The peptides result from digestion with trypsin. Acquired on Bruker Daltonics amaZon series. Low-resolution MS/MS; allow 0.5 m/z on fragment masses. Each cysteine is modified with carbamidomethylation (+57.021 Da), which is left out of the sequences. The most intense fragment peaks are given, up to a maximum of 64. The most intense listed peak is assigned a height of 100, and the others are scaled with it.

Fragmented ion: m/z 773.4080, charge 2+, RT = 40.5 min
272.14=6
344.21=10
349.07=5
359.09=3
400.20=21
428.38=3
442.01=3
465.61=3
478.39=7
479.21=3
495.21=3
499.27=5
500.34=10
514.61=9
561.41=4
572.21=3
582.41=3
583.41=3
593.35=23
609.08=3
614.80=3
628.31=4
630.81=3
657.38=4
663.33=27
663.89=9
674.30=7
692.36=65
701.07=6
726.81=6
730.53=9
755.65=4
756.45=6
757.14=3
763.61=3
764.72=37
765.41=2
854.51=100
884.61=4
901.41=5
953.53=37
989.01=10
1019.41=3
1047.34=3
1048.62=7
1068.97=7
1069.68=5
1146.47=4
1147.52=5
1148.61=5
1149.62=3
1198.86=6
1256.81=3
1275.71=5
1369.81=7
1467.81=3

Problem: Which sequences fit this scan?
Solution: YGKEDVPEEVKPR 99%

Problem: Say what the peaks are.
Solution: 272.14 y2, 349.07 b3, 400.20 y3, 478.39 b4, 479.21 b4 M+1, 499.27 y4, 593.35 b5, 628.31 y5, 663.33 y11++, 674.30 b6-H2O, 692.36 b6, 764.72 parent-H2O++, 854.51 y7, 901.41 b8-NH3, 953.53 y8, 1047.34 b9, 1146.47 b10, 1256.81 b11-H2O